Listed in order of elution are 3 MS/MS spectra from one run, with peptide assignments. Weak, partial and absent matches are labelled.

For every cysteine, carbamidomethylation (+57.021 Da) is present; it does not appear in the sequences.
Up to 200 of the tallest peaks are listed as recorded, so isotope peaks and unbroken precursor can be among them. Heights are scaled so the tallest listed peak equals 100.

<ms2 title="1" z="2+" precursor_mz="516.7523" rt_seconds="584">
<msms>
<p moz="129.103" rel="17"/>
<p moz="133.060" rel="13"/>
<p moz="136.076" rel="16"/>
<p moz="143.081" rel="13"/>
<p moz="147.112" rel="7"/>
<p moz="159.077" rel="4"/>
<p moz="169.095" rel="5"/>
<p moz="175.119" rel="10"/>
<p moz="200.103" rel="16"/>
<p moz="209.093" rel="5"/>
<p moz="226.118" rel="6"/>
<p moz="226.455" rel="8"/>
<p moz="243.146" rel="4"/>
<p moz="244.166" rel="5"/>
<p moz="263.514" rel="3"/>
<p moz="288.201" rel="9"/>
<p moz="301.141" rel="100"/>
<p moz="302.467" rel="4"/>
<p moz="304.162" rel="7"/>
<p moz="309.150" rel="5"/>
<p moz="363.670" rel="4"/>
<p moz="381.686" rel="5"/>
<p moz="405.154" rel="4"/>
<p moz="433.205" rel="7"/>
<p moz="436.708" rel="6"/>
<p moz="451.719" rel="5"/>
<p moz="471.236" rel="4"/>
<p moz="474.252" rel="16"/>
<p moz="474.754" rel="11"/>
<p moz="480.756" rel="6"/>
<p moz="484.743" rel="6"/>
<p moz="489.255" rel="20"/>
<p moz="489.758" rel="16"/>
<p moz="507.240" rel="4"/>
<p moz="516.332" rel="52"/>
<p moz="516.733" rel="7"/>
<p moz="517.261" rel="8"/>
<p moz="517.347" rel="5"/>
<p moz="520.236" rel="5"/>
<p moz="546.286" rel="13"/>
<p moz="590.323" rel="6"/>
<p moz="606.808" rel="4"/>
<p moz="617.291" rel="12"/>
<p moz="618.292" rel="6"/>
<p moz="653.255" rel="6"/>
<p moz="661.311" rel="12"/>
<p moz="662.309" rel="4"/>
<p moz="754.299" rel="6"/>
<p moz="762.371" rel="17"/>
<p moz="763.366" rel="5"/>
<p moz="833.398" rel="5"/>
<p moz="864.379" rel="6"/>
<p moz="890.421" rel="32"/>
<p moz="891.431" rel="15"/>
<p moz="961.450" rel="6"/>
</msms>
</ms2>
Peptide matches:
* AAGATDIEER (prob. 99%)
Backbone bonds with an ion: 9 of 9 | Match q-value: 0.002
Peak identities: y8 at 890.421; y6 at 762.371; b3 at 200.103; y8 M+1 at 891.431; b2 at 143.081; y4 at 546.286; y5 at 661.311; y1 at 175.119; y2 at 304.162; y3 at 433.205; y8-H2O^2+ at 436.708; y9 at 961.450; y7 at 833.398; y6^2+ at 381.686; y5 M+1 at 662.309

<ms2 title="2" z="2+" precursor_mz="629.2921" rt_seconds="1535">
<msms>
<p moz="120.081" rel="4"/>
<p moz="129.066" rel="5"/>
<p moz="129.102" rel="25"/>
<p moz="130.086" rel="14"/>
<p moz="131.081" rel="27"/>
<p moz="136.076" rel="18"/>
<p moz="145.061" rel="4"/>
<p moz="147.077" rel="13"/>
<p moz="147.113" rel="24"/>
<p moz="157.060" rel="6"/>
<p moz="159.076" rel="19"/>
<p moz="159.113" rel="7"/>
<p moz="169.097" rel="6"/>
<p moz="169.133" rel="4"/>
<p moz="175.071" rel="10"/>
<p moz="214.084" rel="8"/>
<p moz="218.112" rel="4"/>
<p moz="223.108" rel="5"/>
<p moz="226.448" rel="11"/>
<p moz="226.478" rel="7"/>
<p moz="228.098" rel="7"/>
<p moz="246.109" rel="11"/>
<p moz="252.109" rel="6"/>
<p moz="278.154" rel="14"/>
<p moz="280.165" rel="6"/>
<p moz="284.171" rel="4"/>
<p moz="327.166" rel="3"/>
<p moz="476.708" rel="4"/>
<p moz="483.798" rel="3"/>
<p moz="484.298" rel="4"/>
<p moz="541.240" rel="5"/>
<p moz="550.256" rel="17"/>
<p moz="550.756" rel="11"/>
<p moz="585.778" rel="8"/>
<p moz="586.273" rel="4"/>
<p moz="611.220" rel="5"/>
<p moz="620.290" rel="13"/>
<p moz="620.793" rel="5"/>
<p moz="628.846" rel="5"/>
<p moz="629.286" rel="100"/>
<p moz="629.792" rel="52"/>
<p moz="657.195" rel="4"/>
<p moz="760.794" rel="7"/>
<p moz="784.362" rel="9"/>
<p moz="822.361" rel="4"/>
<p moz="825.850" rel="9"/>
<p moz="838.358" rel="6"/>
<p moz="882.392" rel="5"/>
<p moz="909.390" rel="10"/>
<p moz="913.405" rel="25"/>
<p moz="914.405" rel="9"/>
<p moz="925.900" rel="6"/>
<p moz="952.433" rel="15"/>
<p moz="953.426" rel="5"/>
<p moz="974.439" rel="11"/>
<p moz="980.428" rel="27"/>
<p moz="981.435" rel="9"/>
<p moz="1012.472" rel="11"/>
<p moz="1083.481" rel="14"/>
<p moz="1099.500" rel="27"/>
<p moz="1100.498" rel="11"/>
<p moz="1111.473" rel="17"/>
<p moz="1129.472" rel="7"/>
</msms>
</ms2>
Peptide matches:
* SASVEDINAAMK and a sodium ion in place of a proton (+21.982 Da), position not fixed by the fragments (prob. 90%)
Peak identities: a2 at 131.081; b10 at 980.428; y10 at 1099.500; y8 at 913.405; y1-H2O at 129.102; y1 at 147.113; b2 at 159.076; b11 at 1111.473; y10^2+ at 550.256; a10 at 952.433; y1-NH3 at 130.086; a11 at 1083.481; y2 at 278.154; parent-H2O^2+ at 620.290; b3 at 246.109; y10 M+1 at 1100.498; y10^2+ M+1 at 550.756; y9 at 1012.472; b9 at 909.390; y8 M+1 at 914.405; y7 at 784.362; b10 M+1 at 981.435; y11^2+ at 585.778; b3-H2O at 228.098; b8 at 838.358; parent-H2O^2+ M+1 at 620.793; b6 at 611.220; a3 at 218.112; b4-H2O at 327.166

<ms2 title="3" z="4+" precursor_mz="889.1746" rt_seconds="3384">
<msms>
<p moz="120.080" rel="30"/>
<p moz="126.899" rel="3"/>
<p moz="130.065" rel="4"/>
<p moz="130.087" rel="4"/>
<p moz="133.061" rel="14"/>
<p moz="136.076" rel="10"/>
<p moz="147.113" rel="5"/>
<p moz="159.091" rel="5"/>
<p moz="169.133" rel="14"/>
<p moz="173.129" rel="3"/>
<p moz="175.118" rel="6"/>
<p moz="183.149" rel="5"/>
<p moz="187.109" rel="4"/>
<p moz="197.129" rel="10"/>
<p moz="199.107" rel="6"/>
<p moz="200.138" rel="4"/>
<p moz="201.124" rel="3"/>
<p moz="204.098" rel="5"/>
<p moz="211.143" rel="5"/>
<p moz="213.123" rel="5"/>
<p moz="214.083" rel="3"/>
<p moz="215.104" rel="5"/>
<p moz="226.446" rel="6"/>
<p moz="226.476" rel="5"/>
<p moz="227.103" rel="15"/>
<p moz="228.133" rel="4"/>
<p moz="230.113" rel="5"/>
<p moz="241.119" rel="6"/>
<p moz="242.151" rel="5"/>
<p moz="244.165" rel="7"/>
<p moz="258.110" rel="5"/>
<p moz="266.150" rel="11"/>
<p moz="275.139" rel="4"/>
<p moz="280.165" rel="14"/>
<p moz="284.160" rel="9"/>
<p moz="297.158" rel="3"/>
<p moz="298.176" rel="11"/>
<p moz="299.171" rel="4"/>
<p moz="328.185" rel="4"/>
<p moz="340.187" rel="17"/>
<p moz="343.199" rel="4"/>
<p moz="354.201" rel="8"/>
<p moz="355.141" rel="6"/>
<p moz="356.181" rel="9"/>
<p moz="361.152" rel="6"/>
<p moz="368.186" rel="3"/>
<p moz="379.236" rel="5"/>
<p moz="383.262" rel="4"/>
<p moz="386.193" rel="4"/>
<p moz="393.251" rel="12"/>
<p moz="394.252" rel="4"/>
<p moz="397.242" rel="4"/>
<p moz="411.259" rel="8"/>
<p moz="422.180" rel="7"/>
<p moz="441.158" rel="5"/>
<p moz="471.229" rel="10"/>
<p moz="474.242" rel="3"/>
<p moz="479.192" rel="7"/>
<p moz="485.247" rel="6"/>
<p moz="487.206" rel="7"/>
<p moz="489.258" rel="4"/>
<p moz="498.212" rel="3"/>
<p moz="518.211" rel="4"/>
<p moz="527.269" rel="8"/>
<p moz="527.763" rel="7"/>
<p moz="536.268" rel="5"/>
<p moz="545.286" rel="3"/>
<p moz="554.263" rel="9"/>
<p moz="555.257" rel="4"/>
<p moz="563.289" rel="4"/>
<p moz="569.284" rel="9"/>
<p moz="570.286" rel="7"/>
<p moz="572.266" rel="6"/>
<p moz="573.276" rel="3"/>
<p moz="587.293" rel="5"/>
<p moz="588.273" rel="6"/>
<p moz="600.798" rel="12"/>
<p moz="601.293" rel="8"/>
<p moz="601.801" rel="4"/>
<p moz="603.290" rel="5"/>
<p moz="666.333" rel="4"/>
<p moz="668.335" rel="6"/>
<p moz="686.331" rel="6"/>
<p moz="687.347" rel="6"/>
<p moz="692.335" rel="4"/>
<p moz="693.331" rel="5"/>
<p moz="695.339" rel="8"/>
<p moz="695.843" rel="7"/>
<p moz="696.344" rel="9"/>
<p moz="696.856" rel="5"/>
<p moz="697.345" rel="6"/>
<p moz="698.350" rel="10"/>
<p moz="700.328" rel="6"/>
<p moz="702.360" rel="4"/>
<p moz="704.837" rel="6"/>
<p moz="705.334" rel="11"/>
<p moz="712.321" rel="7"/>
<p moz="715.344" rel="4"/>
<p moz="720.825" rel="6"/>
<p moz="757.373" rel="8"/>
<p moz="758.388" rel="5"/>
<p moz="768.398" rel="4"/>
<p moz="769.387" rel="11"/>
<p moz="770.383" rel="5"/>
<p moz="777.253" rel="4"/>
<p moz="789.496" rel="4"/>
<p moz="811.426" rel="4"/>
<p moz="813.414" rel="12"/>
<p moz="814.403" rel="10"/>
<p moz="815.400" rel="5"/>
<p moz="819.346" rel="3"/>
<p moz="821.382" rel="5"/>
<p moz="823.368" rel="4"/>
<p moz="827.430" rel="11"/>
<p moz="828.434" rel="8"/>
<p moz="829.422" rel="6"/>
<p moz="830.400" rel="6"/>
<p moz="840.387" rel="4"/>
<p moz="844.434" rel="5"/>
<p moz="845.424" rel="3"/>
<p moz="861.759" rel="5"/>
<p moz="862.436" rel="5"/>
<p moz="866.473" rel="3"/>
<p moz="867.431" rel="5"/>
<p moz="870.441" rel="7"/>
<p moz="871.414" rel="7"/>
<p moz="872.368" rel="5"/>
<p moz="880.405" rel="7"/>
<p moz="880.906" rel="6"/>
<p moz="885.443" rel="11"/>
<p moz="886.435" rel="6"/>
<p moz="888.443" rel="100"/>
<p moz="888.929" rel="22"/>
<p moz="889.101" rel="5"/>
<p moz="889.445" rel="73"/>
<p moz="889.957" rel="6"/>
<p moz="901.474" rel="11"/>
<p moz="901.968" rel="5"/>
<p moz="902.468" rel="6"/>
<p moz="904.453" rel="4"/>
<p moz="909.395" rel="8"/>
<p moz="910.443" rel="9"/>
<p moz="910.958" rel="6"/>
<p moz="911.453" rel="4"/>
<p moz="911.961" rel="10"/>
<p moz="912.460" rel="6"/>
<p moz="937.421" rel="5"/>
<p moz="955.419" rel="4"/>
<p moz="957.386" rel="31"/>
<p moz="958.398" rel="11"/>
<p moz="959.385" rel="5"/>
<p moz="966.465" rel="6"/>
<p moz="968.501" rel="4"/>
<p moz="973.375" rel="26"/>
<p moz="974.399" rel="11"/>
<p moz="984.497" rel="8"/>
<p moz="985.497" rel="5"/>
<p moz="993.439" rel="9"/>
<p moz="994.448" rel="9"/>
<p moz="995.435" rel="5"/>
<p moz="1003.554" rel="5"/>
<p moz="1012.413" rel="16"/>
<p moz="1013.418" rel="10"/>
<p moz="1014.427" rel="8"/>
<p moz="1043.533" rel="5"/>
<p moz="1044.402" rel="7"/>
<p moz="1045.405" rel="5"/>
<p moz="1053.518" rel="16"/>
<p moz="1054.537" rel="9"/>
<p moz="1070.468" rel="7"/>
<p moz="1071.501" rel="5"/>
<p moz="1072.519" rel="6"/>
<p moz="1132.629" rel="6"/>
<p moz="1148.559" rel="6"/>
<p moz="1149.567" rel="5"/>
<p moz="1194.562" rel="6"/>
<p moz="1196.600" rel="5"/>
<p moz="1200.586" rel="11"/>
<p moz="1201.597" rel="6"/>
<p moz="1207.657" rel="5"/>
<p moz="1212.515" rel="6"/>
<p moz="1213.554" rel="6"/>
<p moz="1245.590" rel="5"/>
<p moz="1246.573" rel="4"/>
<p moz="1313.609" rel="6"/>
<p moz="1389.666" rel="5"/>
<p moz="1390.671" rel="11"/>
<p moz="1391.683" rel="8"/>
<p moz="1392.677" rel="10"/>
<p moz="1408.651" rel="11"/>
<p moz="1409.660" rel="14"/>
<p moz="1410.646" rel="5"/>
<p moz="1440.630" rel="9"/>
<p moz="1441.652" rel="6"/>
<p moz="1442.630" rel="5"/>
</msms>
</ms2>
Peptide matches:
* VGTAEEVAGAVSFLASEDASYIAGAVIPVDGGMGM(ox)GH picked at isotope +2 (prob. 30%)
* VGTAEEVAGAVSFLASEDASYIAGAVIPVDGGM(ox)GMGH picked at isotope +2 (prob. 30%)
Same sequence; the site is what is uncertain.
Peak identities (best match): Imm-F at 120.080; y10 at 973.375; b12-H2O at 1053.518; b10 at 885.443; b13-H2O at 1200.586; b9 at 814.403; Imm-Y at 136.076; b11 at 984.497; b8 at 757.373; y10-CH4SO at 909.395; y10^2+ at 487.206; b7 at 686.331; b13-H2O M+1 at 1201.597; b7-H2O at 668.335; y14 at 1313.609; b9 M+1 at 815.400; b11 M+1 at 985.497; b10-H2O at 867.431; y8 at 777.253

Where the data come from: The study examines the function of DivIVA-domain proteins of Mycobacterium smegmatis, here the interaction partners of Msm5083 in lipid biogenesis. Anti-FLAG immunoprecipitates from a strain expressing 3XFLAG-tagged Msm5083 and from a control strain carrying the empty 3XFLAG vector, both grown 12 h, were compared in four biological replicates each. Conditions of this sample: organism: Mycobacterium smegmatis; material: cell lysate immunoprecipitate; treatment: anti-FLAG pull-down; time: 12 h growth. enzyme=trypsin. Peptides were fragmented with HCD and the spectra were recorded on orbitrap.